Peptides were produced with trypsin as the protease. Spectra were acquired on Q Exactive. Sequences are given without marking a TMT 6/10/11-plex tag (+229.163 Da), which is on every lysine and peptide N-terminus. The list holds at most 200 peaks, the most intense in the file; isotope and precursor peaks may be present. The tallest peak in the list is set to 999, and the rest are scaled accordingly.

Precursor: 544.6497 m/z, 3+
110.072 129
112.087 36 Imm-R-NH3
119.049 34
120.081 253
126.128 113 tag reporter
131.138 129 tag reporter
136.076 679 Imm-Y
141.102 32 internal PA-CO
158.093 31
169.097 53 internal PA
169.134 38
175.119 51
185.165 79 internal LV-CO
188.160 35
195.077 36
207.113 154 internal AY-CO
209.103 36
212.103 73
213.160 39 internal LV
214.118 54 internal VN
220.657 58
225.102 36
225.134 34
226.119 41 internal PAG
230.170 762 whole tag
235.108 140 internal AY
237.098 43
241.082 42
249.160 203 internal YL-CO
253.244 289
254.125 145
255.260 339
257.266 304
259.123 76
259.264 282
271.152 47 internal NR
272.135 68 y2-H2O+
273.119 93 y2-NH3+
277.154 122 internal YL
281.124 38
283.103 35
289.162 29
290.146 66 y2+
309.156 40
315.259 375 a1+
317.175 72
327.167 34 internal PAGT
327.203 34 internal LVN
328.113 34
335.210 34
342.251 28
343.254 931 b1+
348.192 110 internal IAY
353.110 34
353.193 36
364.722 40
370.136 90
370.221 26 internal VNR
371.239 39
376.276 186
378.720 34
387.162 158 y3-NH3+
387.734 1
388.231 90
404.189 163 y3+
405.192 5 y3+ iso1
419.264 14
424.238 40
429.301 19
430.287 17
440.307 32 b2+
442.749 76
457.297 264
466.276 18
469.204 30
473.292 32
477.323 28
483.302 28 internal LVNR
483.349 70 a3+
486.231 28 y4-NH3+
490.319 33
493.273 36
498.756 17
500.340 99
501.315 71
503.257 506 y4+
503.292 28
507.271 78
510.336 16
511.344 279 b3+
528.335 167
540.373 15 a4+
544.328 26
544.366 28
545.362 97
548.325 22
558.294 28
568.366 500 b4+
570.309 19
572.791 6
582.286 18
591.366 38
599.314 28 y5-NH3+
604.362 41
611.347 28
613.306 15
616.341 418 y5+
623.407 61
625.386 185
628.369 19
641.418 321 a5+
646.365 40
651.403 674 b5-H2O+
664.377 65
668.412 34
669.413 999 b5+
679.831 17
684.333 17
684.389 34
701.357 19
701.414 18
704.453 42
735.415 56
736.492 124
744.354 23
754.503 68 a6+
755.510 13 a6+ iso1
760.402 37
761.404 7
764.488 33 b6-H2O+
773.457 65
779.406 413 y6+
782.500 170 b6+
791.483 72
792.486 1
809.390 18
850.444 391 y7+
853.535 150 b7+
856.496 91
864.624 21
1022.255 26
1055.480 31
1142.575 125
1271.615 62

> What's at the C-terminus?
Aspartate, D.

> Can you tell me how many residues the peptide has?
Residue count: 13.

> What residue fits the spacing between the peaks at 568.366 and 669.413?
Observed difference: 101.047. Matching residue: threonine (T). Residue mass: 101.048.

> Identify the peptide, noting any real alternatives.
LPAGTIAYLVNRD
Confidence in the match: confident

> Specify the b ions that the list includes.
b1, b2, b3, b4, b5, b6 and b7.

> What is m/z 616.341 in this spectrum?
The ion y5+ accounts for m/z 616.341: the last 5 residues (LVNRD), charge 1+.